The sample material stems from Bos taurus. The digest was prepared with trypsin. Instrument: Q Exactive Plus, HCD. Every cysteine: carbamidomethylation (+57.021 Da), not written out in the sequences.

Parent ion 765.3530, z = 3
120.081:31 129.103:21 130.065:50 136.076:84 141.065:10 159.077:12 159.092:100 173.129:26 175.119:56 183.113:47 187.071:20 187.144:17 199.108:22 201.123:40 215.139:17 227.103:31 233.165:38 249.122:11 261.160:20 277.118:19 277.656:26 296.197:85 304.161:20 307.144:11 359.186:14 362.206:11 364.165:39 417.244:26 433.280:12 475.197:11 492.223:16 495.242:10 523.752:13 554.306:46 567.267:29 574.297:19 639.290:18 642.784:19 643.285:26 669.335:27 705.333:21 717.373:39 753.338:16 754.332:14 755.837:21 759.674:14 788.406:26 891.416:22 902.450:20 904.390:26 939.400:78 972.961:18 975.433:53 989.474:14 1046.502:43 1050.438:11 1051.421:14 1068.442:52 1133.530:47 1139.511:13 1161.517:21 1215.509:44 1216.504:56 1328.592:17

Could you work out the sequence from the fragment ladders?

Charge 3+ and m/z 765.3530 put the neutral mass of the precursor at 2293.037 Da.

y series | from C-terminus | start H2O + H+ (19.018):
y1 175.119: +156.101 = R
y2 304.161: +129.042 = E
y3 417.244: +113.083 = L/I
y4 554.306: +137.062 = H
y5 717.373: +163.067 = Y
y6 788.406: +71.033 = A
y7 902.450: +114.044 = N
y8 989.474: +87.024 = S
y9 1046.502: +57.028 = G
y10 1133.530: +87.028 = S
Remainder from the last y ion to MH+: 1160.51 = a gap of unknown composition

b series, reading in from the N-terminus, initial value a proton (1.007):
b 187.071: +186.064 = a gap consistent with W, or A + D, or E + G
b 904.390: +717.319 = a gap of unknown composition
b 975.433: +71.043 = A
b 1161.517: +186.084 = W

Sequence with mass gaps: (186.064 Da)(717.319 Da)AWSGSNAYHLER. L = Leu or Ile.

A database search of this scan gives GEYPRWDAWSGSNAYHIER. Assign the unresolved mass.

GE weighs 186.064, for the gap of 186.064.
YPRWD weighs 717.323, for the gap of 717.319.
Calculated mass 2293.030 Da; observed 2293.037 Da.

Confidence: 99%
Interpreted peaks: 136.08: immonium Y; 159.08: a2; 159.09: immonium W; 175.12: y1; 187.07: b2; 277.66: y4 2+; 304.16: y2; 359.19: y5 2+; 417.24: y3; 495.24: y8 2+; 523.75: y9 2+; 554.31: y4; 567.27: y10 2+; 717.37: y5; 753.34: y13 2+; 759.67: precursor-NH3 3+; 788.41: y6; 902.45: y7; 904.39: b7; 939.40: b16 2+; 972.96: y16 2+; 975.43: b8; 989.47: y8; 1046.50: y9; 1133.53: y10; 1161.52: b9
Probably co-isolated: VTLFEGENFQGCK/2 at m/z 764.86, with 201.12: b2; 307.14: y2; 364.17: y3; 492.22: y4; 639.29: y5; 1068.44: y9; 1215.51: y10; 1328.59: y11